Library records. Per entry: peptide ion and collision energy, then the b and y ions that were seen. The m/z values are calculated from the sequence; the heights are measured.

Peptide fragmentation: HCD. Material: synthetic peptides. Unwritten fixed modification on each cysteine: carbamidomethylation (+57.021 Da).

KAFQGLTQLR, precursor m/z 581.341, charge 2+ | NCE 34
175.119 48 y1+
200.139 21 b2+
288.203 8 y2+
347.208 14 b3+
408.240 2 y7++
416.262 8 y3+
475.266 2 b4+
481.775 5 y8++
517.309 22 y4+
532.288 2 b5+
630.393 13 y5+
645.372 3 b6+
687.415 100 y6+
815.473 56 y7+
874.478 3 b8+
962.542 76 y8+
1033.579 65 y9+

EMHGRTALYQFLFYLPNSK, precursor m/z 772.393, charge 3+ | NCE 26
147.113 11 y1+
234.145 11 y2+
392.182 5 b7++
398.149 5 b3+
434.732 11 y7++
445.241 100 y4+
448.724 11 b8++
530.256 19 b9++
558.325 30 y5+
594.285 89 b10++
667.819 86 b11++
710.369 3 y11++
721.388 62 y6+
724.361 49 b12++
797.895 22 b13++
868.456 89 y7+
879.427 16 b14++
896.441 19 b8+
935.969 5 b15++
959.515 11 y16++
981.540 46 y8+
1059.504 19 b9+
1128.609 19 y9+
1187.563 11 b10+
1256.667 11 y10+
1334.631 3 b11+

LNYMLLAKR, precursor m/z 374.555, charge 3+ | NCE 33
175.119 49 y1+
187.629 1 y3++
228.134 13 b2+
244.171 5 y4++
300.713 15 y5++
303.214 11 y2+
366.233 10 y6++
374.251 61 y3+
391.198 5 b3+
447.765 6 y7++
487.335 80 y4+
504.787 2 y8++
600.419 100 y5+
731.460 61 y6+
894.523 3 y7+

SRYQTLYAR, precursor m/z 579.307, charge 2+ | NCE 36
175.119 94 y1+
244.140 20 b2+
246.156 14 y2+
318.659 6 b5++
407.204 9 b3+
409.219 23 y3+
457.740 1 y7++
522.303 30 y4+
535.262 9 b4+
535.791 8 y8++
623.351 57 y5+
636.310 30 b5+
749.394 57 b6+
751.410 44 y6+
912.457 44 b7+
914.473 100 y7+
983.495 26 b8+

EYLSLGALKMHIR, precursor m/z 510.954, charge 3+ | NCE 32
175.119 20 y1+
288.203 6 y2+
293.113 9 b2+
342.702 5 y5++
399.244 7 y6++
425.262 12 y3+
434.763 8 y7++
463.274 69 y8++
519.816 43 y9++
556.302 33 y4+
563.332 100 y10++
619.874 44 y11++
684.397 27 y5+
701.405 4 y12++
797.481 16 y6+
868.519 4 y7+
925.540 27 y8+

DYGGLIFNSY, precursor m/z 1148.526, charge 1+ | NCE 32
182.081 1 y1+
269.113 11 y2+
279.098 10 b2+
336.119 10 b3+
383.156 5 y3+
393.140 83 b4+
506.225 100 b5+
530.225 5 y4+
619.309 22 b6+
643.309 2 y5+
766.377 4 b7+
967.452 2 b9+

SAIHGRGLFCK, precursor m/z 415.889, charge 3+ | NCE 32
147.113 16 y1+
159.076 16 b2+
307.143 16 y2+
340.185 2 b7++
396.727 3 b8++
409.219 3 b4+
419.224 24 y7++
454.212 6 y3+
470.262 2 b9++
487.753 100 y8++
544.295 21 y9++
579.814 5 y10++
624.317 3 y5+
780.419 1 y6+
792.448 2 b8+
837.440 20 y7+
974.499 3 y8+

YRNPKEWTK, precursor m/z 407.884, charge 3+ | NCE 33
147.113 59 y1+
248.160 37 y2+
320.172 33 b2+
330.185 8 b5++
394.706 29 b6++
434.215 100 b3+
487.746 9 b7++
531.267 7 b4+
538.270 9 b8++
563.282 31 y4+
659.362 20 b5+
691.377 9 y5+
788.405 18 b6+

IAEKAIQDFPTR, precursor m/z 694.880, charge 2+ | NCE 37
175.119 18 y1+
185.128 35 b2+
276.167 3 y2+
314.171 8 b3+
373.219 23 y3+
442.266 7 b4+
513.303 19 b5+
520.288 100 y4+
538.298 14 y9++
602.820 3 y10++
626.387 3 b6+
635.315 19 y5+
638.338 3 y11++
763.373 48 y6+
869.473 2 b8+
876.457 60 y7+
947.495 88 y8+
1016.541 1 b9+
1075.589 22 y9+
1204.632 14 y10+
1275.669 5 y11+

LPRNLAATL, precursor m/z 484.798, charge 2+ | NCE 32
132.102 31 y1+
211.144 13 b2+
233.150 57 y2+
241.148 2 b4++
297.690 6 b5++
304.187 2 y3+
333.208 8 b6++
367.245 3 b3+
368.727 2 b7++
419.251 12 b8++
481.288 10 b4+
594.372 19 b5+
665.409 62 b6+
736.446 100 b7+
758.452 3 y7+
837.494 27 b8+
855.505 10 y8+

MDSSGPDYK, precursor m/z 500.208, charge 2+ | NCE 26
147.113 4 y1+
247.075 53 b2+
310.176 28 y2+
334.107 8 b3+
377.174 1 y7++
425.203 1 y3+
478.160 2 b5+
522.256 8 y4+
579.277 27 y5+
666.309 24 y6+
690.240 3 b7+
753.341 100 y7+
868.368 90 y8+

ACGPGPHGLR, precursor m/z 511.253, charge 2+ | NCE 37
175.119 19 y1+
232.075 16 b2+
288.203 2 y2+
289.096 5 b3+
290.172 13 y5++
318.682 16 y6++
345.224 27 y3+
367.209 49 y7++
395.720 51 y8++
475.735 16 y9++
482.283 13 y4+
579.336 37 y5+
636.358 42 y6+
733.410 52 y7+
790.432 100 y8+
950.463 5 y9+